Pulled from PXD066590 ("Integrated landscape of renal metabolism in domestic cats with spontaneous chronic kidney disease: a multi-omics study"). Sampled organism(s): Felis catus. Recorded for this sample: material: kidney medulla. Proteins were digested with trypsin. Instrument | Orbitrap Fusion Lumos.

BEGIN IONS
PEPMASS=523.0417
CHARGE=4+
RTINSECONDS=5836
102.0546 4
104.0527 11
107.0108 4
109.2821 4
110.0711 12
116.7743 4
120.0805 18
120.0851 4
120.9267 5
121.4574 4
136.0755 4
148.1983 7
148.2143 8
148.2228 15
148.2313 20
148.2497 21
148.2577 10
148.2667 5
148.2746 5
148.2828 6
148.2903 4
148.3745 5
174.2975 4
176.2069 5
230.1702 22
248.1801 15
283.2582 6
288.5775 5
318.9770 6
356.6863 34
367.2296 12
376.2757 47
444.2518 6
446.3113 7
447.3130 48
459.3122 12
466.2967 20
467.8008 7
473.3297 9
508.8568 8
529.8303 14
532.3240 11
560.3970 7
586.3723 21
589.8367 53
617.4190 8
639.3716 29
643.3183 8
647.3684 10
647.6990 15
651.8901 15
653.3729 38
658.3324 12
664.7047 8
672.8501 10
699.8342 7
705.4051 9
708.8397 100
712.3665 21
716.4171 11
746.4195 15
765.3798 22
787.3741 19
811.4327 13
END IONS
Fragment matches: 376.2757: y1, 447.3130: y2, 560.3970: y3, 529.8303: y7^2, 586.3723: y8^2, 651.8901: y9^2, 716.4171: y10^2, 653.3729: y14^3, 658.3324: b5, 787.3741: b6, 708.8397: b11^2, 765.3798: b12^2, 699.8342: b11-H2O^2, 102.0546: E immonium, 104.0527: M immonium, 230.1702: tag ion
Best candidate: MQRLEEMLNRDILAK(tmt)
Match confidence: 99%
Modifications: a TMT 6/10/11-plex tag on K15
Molecular formula: C86[13C]4H158N25[15N]O26S2
Intensity explained: 43%
Cleavages seen: 9 of 14
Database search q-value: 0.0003
From protein: Serpin domain-containing protein (SERPINA4, A0ABI7Y024)
Protein positions: 351-365
Order taken from the database: Q2-E5, N9-D11